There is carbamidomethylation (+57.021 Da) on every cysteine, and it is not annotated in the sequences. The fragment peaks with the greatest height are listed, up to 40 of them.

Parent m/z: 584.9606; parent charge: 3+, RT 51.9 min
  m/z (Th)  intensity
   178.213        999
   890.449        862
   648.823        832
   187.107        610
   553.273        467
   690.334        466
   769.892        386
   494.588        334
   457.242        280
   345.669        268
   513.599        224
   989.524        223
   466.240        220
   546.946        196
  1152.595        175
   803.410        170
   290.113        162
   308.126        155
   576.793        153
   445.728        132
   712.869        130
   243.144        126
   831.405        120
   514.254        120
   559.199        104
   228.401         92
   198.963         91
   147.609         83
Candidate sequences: {"DVK(gg)GSYVSIHSSGFR": "confident"}
Modifications: a diglycine remnant of ubiquitin on K3; Chemical formula: C76H117N23O25; Theoretical neutral mass: 1751.8591 Da; Share of listed intensity explained: 72%; Cleavages seen: 10 of 14; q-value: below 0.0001; Source protein: Spliceosome RNA helicase DDX39B (DDX39B, Q13838); Organism: Homo sapiens; Order not fixed by the main ion series: D1-V2, S12-R15
Identified fragments: {"a_2": 187.107, "internal GSY-H2O": 290.113, "internal GSY": 308.126, "y_6++": 345.669, "y_8++": 445.728, "b_3": 457.242, "y_4": 466.240, "y_13+++": 513.599, "b_4": 514.254, "y_5": 553.273, "y_10++": 576.793, "y_12++": 648.823, "y_6": 690.334, "y_13++": 769.892, "y_7": 803.410, "y_8": 890.449, "y_9": 989.524, "y_10": 1152.595}

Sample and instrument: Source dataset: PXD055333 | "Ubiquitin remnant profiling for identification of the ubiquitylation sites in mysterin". Biological source: Homo sapiens. Sample conditions: strain: HEK293T; material: cells; genotype: mysterin ATPase mutant (K2426A/K2775A) overexpression; extract: K-ε-GG ubiquitin remnant peptide enrichment. Proteins were proteolysed with trypsin. Instrument and fragmentation method: Orbitrap Fusion Lumos, HCD.